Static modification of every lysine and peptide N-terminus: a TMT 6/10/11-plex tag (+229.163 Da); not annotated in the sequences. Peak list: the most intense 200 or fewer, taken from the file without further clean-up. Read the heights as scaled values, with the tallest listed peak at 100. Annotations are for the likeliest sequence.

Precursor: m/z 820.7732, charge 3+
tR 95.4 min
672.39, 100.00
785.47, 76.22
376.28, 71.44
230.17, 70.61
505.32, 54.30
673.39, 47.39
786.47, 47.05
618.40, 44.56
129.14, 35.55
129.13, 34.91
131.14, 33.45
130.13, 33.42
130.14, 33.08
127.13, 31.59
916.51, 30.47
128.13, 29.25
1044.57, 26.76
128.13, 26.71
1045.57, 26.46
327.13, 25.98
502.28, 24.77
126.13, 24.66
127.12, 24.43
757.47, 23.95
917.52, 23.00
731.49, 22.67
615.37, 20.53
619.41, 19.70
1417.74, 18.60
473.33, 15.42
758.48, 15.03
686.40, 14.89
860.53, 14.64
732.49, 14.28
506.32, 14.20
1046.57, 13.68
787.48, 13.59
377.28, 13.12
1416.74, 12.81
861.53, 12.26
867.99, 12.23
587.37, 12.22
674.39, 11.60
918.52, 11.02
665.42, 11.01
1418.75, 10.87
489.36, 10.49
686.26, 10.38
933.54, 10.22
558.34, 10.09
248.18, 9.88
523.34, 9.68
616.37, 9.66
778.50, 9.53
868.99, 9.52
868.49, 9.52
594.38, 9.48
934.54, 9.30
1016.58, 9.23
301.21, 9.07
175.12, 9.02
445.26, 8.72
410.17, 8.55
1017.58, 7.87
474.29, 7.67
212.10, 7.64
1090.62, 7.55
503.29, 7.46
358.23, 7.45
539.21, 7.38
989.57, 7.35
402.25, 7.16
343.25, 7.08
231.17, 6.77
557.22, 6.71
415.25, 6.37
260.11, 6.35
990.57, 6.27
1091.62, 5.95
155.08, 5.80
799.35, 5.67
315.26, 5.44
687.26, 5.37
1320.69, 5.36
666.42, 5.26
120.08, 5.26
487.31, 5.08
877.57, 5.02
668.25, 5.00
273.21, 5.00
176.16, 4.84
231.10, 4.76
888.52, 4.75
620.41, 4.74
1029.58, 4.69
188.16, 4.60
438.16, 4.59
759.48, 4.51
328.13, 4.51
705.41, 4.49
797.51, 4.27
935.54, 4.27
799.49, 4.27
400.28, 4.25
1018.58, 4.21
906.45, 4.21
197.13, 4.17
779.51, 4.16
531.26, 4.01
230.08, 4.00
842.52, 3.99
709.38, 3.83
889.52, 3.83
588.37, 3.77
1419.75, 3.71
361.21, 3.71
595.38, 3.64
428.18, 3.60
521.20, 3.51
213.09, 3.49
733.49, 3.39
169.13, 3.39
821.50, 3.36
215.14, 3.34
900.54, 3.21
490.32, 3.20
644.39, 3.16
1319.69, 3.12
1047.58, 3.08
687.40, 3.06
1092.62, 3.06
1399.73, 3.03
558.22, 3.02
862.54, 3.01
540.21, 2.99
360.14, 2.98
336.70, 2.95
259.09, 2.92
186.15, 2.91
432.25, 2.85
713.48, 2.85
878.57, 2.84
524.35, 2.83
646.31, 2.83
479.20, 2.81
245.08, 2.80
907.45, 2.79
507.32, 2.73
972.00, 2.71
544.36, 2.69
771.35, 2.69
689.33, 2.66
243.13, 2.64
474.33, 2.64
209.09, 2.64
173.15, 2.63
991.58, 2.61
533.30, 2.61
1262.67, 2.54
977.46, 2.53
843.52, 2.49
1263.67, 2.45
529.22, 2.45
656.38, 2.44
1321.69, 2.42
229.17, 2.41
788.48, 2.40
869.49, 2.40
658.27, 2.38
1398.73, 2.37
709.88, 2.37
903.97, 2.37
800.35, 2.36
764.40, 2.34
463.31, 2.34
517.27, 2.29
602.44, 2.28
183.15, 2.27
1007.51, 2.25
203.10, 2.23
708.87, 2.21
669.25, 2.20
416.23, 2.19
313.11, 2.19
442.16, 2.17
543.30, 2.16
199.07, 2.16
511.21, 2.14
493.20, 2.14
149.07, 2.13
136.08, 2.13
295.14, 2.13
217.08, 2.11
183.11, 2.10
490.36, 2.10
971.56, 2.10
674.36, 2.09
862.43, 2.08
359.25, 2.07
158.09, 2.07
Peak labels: b6 672.39, b7 785.47, y1 376.28, intact tag 230.17, y2 505.32, b6 iso1 673.39, b7 iso1 786.47, y3 618.40, reporter ion 129.14, reporter ion 129.13, reporter ion 131.14, reporter ion 130.13, reporter ion 130.14, reporter ion 127.13, b8 916.51, reporter ion 128.13, b9 1044.57, reporter ion 128.13, b9 iso1 1045.57, int. PGGD 327.13, b4 502.28, reporter ion 126.13, reporter ion 127.12, a7 757.47, b8 iso1 917.52, y4 731.49, b5 615.37, y3 iso1 619.41, y11 iso1 1417.74, a7 iso1 758.48, y5 860.53, y4 iso1 732.49, y2 iso1 506.32, b9 iso2 1046.57, b7 iso2 787.48, y1 iso1 377.28, y11 1416.74, y5 iso1 861.53, a5 587.37, b6 iso2 674.39, b8 iso2 918.52, y11 iso2 1418.75, b5 iso1 616.37, a9 1016.58, b1 301.21, a9 iso1 1017.58, a4 474.29, int. PGG 212.10, y7 1090.62, b4 iso1 503.29, b2 358.23, y6 989.57, intact tag iso1 231.17, int. PGGDTE 557.22, b3 415.25, int. MQ 260.11, y6 iso1 990.57, y7 iso1 1091.62, int. PG 155.08, y2-H2O 487.31, a1 273.21, int. TE 231.10, a8 888.52, y3 iso2 620.41, a7 iso2 759.48, int. PGGD iso1 328.13, a9 iso2 1018.58, int. GGD 230.08, y5-H2O 842.52, a8 iso1 889.52, a5 iso1 588.37, y11 iso3 1419.75, int. PGGDT 428.18, int. TE-H2O 213.09, y4 iso2 733.49, int. EL-CO 215.14, a6 644.39, y10 1319.69, b9 iso3 1047.58, y7 iso2 1092.62, y11-H2O iso1 1399.73, int. PGGDTE iso1 558.22, y5 iso2 862.54, int. TEE 360.14, int. EE 259.09, y4-H2O 713.48, y2 iso2 507.32, int. EL 243.13, y6 iso2 991.58, y9 1262.67, y5-H2O iso1 843.52, y9 iso1 1263.67, b7 iso3 788.48, y11-H2O 1398.73, int. TE-CO 203.10, y11 2+ 708.87, int. DT-H2O 199.07, int. DT 217.08, y6-H2O 971.56, y1-NH3 359.25
Proposed peptides:
  AGGSLGLMQPGGDTEELLEK: 0.99
Theoretical neutral mass: 2459.2983 Da
Precursor mass error: -0.2 ppm
Intensity explained: 77%
Cleavages seen: 18 of 19
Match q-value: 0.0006
Residues whose order the peaks leave open: G12-D13

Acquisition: Taxon: Drosophila melanogaster. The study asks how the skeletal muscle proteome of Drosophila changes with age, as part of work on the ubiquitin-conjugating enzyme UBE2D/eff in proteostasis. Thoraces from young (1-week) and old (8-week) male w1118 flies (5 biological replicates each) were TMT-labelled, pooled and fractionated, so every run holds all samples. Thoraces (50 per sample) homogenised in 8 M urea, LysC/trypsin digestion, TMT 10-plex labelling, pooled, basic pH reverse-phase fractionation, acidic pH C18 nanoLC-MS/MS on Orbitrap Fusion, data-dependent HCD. Sample details: run type: fraction series; strain: w1118; material: thorax (skeletal muscle), male; mixed conditions: age 1 week and 8 weeks; fraction: 14. The protease used was trypsin. Instrument used: Orbitrap Fusion. Fragmentation used: HCD.